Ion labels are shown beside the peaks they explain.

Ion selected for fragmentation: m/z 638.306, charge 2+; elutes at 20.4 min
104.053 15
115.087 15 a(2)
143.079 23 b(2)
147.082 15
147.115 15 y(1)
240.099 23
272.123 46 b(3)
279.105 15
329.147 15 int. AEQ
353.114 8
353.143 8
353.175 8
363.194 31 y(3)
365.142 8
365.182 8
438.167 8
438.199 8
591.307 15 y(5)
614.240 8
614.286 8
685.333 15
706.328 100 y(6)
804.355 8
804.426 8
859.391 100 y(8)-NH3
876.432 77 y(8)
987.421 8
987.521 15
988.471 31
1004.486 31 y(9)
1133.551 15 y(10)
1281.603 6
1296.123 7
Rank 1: AAEQGIDIDESK - very strong, 99%
PTMs: none; Chemical formula: C52H86N14O23; Matched intensity: 67%; Cleavages seen: 7 of 11; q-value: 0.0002; Residues the ladder does not order: G5-I6, I8-D9, E10-S11

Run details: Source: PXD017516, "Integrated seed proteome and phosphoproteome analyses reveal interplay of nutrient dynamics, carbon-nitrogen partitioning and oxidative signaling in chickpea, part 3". The biological source of the sample is Cicer arietinum. Enzyme: trypsin. Data acquired on TripleTOF 6600.